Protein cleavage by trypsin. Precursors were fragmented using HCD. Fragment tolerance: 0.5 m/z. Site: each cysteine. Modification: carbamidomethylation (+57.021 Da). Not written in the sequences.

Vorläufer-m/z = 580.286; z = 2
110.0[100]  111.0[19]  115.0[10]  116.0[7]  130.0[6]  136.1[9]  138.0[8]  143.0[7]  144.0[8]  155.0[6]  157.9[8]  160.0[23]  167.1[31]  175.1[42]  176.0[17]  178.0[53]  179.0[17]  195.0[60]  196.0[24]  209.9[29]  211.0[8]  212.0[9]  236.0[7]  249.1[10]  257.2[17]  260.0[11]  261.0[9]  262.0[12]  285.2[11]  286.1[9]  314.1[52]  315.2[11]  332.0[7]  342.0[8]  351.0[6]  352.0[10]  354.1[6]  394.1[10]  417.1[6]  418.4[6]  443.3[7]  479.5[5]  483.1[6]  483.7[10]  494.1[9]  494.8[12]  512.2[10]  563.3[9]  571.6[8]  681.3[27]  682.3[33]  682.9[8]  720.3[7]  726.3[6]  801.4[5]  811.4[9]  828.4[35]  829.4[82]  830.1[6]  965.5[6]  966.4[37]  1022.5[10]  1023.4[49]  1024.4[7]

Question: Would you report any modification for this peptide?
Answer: Negative.

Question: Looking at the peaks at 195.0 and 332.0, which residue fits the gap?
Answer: Observed difference: 137.0. Matching residue: histidine (H). Residue mass: 137.1.

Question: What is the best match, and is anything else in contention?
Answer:
#1 HGHFTYIER (very strong)

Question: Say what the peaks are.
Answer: 175.1 = y1+; 417.1 = y3+; 681.3 = y5+; 828.4 = y6+; 965.5 = y7+; 1022.5 = y8+; 512.2 = y8++; 195.0 = b2+; 332.0 = b3+; 811.4 = y6-NH3+; 314.1 = b3-H2O+; 726.3 = b6-NH3+; 167.1 = a2+; 136.1 = immonium Y